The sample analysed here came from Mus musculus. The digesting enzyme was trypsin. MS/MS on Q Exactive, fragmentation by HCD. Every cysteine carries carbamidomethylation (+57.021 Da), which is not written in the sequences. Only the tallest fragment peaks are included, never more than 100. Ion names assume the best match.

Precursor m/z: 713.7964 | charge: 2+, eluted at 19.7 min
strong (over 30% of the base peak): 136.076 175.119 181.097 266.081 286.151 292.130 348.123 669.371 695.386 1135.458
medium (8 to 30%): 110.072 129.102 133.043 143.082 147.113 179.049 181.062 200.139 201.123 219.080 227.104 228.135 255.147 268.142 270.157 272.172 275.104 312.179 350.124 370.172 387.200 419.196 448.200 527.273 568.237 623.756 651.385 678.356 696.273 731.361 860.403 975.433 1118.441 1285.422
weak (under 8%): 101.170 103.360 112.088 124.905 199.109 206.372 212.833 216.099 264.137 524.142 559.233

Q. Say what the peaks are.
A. y_1 +R (175.119) | y_2 +H (312.179) | y_4 +SQ (527.273) | y_6 +GF (731.361) | y_7 +E (860.403) | y_8 +D (975.433) | y_9 +C (1135.458) | y_9++ (568.237) | b_2 +YQ (292.130) | y_9-NH3 (1118.441) | y_9-H2O++ (559.233) | y_10-NH3++ (623.756) | b_2-NH3 (275.104) | a_2 (264.137) | internal-SQ (216.099) | immonium H (110.072) | immonium R-NH3 (112.088) | immonium C(cam) (133.043) | immonium Y (136.076)

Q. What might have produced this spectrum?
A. {"YQCDEGFSQHR": 0.99}

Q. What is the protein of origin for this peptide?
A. Neurocan core protein (Ncan, P55066), residues 1194 to 1204.

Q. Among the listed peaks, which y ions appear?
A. y1, y2, y4, y6, y7, y8 and y9.